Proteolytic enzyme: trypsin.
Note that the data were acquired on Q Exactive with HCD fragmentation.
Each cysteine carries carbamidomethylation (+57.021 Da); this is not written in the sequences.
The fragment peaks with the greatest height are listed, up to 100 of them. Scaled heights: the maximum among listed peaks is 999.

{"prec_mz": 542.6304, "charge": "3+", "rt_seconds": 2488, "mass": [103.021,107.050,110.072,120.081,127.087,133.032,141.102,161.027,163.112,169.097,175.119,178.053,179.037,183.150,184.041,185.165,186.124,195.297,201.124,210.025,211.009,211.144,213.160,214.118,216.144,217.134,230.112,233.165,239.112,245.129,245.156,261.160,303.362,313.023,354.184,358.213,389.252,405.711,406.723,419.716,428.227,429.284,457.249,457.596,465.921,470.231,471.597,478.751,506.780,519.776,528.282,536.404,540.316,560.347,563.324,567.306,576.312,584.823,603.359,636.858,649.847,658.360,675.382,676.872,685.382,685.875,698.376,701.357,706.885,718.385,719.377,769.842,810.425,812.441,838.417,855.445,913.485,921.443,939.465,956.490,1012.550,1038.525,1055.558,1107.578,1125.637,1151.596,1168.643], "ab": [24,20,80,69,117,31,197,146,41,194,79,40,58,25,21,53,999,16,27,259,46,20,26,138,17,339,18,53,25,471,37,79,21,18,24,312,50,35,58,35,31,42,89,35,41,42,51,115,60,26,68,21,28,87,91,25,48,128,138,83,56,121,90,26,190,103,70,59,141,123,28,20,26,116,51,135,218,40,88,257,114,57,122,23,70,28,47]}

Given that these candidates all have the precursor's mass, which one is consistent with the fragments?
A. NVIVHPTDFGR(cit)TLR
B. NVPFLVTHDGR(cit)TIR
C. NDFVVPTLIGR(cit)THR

B, namely NVPFLVTHDGR(cit)TIR. Per candidate, the matched b and y ions number 6 for A, 15 for B and 1 for C.

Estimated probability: 85%
Matched peaks: Imm-H (110.072) | Imm-F (120.081) | y1 (175.119) | int. LV-CO (185.165) | a2 (186.124) | int. VT (201.124) | int. LV (213.160) | b2 (214.118) | int. PF-CO (217.134) | int. FL-CO (233.165) | int. TH (239.112) | int. PF (245.129) | int. FL (261.160) | int. PFL (358.213) | y3 (389.252) | y7-NH3++ (419.716) | y7++ (428.227) | y8-NH3++ (470.231) | y12+++ (471.597) | y8++ (478.751) | y9-NH3++ (519.776) | y9++ (528.282) | y10-NH3++ (576.312) | y10++ (584.823) | y5 (603.359) | y11-NH3++ (649.847) | y11++ (658.360) | y12-NH3++ (698.376) | y6-NH3 (701.357) | y12++ (706.885) | y6 (718.385) | y7-NH3 (838.417) | y7 (855.445) | y8-NH3 (939.465) | y8 (956.490) | y9-NH3 (1038.525) | y9 (1055.558) | y10 (1168.643)